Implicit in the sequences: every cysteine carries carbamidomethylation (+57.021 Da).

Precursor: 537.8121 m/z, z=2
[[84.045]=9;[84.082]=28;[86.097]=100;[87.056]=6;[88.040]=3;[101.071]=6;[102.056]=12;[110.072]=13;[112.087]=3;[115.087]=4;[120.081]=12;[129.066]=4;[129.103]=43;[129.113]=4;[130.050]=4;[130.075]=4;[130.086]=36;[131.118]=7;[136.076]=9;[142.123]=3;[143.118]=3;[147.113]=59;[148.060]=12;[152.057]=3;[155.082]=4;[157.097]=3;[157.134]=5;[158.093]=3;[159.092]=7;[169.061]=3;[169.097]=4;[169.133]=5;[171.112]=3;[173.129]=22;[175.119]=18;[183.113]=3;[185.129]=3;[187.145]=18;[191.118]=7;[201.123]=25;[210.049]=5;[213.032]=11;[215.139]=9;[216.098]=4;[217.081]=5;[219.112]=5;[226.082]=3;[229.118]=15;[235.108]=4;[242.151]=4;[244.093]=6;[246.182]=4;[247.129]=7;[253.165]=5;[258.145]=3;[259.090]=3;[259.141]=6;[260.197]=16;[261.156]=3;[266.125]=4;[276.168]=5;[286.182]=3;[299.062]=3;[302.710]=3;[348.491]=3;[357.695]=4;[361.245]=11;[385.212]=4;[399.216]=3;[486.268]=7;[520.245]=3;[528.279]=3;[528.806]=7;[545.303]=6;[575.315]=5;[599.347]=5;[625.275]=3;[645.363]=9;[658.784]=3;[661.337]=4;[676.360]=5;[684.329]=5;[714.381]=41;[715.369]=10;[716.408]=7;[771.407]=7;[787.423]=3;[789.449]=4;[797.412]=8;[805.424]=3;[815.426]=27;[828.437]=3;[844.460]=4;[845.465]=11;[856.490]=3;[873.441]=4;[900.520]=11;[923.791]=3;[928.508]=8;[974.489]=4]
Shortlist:
1. LRSELDTLK, probability 0.98
PTMs: none | Molecular formula: C46H83N13O16 | Theoretical neutral mass: 1073.6081 Da | Share of listed intensity explained: 50% | Cleavages seen: 6 of 8 | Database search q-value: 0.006 | Protein: Lamin-1 (lmn-1, Q21443) | Protein positions: 323-331 | Organism: Caenorhabditis elegans | Neutral mass: 1073.610 Da
Explained peaks:
ion	m/z
Imm-E-H2O	84.045
Imm-K-NH3	84.082
Imm-L/I	86.097
Imm-D	88.040
Imm-E	102.056
Imm-R-NH3	112.087
y1-H2O	129.103
Imm-R	129.113
y1-NH3	130.086
y1	147.113
b2-NH3	253.165
y2	260.197
b6^2	357.695
y3	361.245
b7-H2O^2	399.216
b4	486.268
prec-H2O^2	528.806
b5	599.347
b6	714.381
y7-H2O	787.423
b7-H2O	797.412
y7	805.424
b7	815.426
a8	900.520
b8	928.508

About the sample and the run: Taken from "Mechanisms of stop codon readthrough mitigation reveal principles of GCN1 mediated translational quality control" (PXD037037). Organisms in this study: Caenorhabditis elegans and Homo sapiens. Proteins were subjected to digestion with trypsin. The fragmentation method was HCD, and the measurements were made on Q Exactive HF.